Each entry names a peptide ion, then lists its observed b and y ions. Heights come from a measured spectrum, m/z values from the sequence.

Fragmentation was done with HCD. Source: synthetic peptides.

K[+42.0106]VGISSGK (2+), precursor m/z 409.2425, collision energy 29
{147.113, 13%} "y_1"
{204.134, 11%} "y_2"
{270.181, 13%} "b_2"
{291.166, 14%} "y_3"
{327.203, 7%} "b_3"
{378.198, 23%} "y_4"
{491.282, 5%} "y_5"
{548.304, 100%} "y_6"
{647.372, 24%} "y_7"

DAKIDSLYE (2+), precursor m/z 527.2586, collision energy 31
{148.060, 100%} "y_1"
{187.071, 4%} "b_2"
{311.124, 81%} "y_2"
{315.166, 7%} "b_3"
{428.250, 12%} "b_4"
{543.277, 13%} "b_5"
{630.309, 32%} "b_6"
{743.393, 67%} "b_7"
{867.446, 5%} "y_7"
{906.457, 13%} "b_8"

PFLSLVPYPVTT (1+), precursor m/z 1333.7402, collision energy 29
{221.113, 11%} "y_2"
{245.128, 35%} "b_2"
{358.213, 38%} "b_3"
{417.234, 100%} "y_4"
{445.245, 39%} "b_4"
{558.329, 58%} "b_5"
{580.298, 12%} "y_5"
{657.397, 53%} "b_6"
{677.350, 93%} "y_6"
{754.450, 10%} "b_7"
{776.419, 12%} "y_7"
{889.503, 4%} "y_8"
{917.513, 10%} "b_8"
{1014.566, 2%} "b_9"
{1113.634, 2%} "b_10"
{1214.682, 3%} "b_11"

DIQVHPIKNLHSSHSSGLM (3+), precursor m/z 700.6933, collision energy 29
{150.058, 95%} "y_1"
{229.118, 45%} "b_2"
{263.142, 20%} "y_2"
{357.177, 100%} "b_3"
{456.245, 30%} "b_4"
{471.709, 15%} "y_9^2+"
{523.293, 10%} "b_9^2+"
{579.835, 10%} "b_10^2+"
{593.304, 50%} "b_5"
{648.365, 25%} "b_11^2+"
{718.319, 5%} "y_7"
{754.388, 90%} "y_14^2+"
{803.441, 10%} "b_7"
{803.926, 30%} "b_14^2+"
{805.351, 25%} "y_8"
{822.917, 70%} "y_15^2+"
{847.442, 15%} "b_15^2+"
{872.452, 30%} "y_16^2+"
{890.958, 10%} "b_16^2+"
{919.469, 100%} "b_17^2+"
{936.481, 25%} "y_17^2+"
{942.410, 15%} "y_9"
{976.011, 65%} "b_18^2+"

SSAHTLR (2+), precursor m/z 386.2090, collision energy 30
{175.071, 21%} "b_2"
{175.119, 39%} "y_1"
{263.658, 100%} "y_4^2+"
{288.203, 16%} "y_2"
{299.177, 42%} "y_5^2+"
{342.693, 44%} "y_6^2+"
{383.167, 6%} "b_4"
{389.251, 87%} "y_3"
{484.215, 2%} "b_5"
{526.310, 78%} "y_4"
{597.347, 59%} "y_5"
{684.379, 14%} "y_6"

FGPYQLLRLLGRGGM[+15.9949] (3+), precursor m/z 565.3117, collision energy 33
{166.053, 1%} "y_1"
{205.097, 26%} "b_2"
{302.150, 3%} "b_3"
{438.248, 10%} "y_8^2+"
{488.274, 3%} "b_8^2+"
{493.219, 13%} "y_5"
{494.790, 19%} "y_9^2+"
{551.332, 34%} "y_10^2+"
{615.361, 89%} "y_11^2+"
{696.893, 96%} "y_12^2+"
{719.387, 4%} "y_7"
{736.430, 9%} "b_13^2+"
{745.419, 84%} "y_13^2+"
{764.941, 10%} "b_14^2+"
{773.930, 100%} "y_14^2+"

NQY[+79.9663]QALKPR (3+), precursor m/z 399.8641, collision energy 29
{175.119, 18%} "y_1"
{200.637, 10%} "y_3^2+"
{243.109, 4%} "b_2"
{257.179, 12%} "y_4^2+"
{272.172, 100%} "y_2"
{292.698, 18%} "y_5^2+"
{356.727, 27%} "y_6^2+"
{400.267, 50%} "y_3"
{478.242, 47%} "y_7^2+"
{513.351, 26%} "y_4"
{542.271, 5%} "y_8^2+"
{584.388, 32%} "y_5"
{712.446, 5%} "y_6"

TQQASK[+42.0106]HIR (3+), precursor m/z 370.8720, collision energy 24
{175.119, 50%} "y_1"
{213.135, 12%} "y_3^2+"
{230.114, 73%} "b_2"
{288.203, 45%} "y_2"
{298.187, 16%} "y_4^2+"
{341.703, 58%} "y_5^2+"
{377.222, 100%} "y_6^2+"
{425.262, 84%} "y_3"
{429.209, 4%} "b_4"
{441.251, 66%} "y_7^2+"
{505.281, 17%} "y_8^2+"
{595.367, 20%} "y_4"
{682.399, 52%} "y_5"
{753.437, 25%} "y_6"

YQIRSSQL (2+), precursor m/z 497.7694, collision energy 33
{132.102, 16%} "y_1"
{260.160, 2%} "y_2"
{292.129, 37%} "b_2"
{368.193, 5%} "b_6^2+"
{405.213, 2%} "b_3"
{432.222, 2%} "b_7^2+"
{561.314, 8%} "b_4"
{590.326, 26%} "y_5"
{648.346, 3%} "b_5"
{703.410, 100%} "y_6"
{735.378, 21%} "b_6"
{831.468, 28%} "y_7"
{863.437, 26%} "b_7"

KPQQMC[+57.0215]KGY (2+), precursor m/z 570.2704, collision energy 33
{182.081, 24%} "y_1"
{226.155, 33%} "b_2"
{239.103, 33%} "y_2"
{354.214, 7%} "b_3"
{367.198, 31%} "y_3"
{479.733, 38%} "b_8^2+"
{482.272, 10%} "b_4"
{506.223, 55%} "y_8^2+"
{527.228, 19%} "y_4"
{613.313, 45%} "b_5"
{658.269, 21%} "y_5"
{773.343, 100%} "b_6"
{786.327, 17%} "y_6"
{901.438, 31%} "b_7"
{914.386, 14%} "y_7"
{1011.439, 60%} "y_8"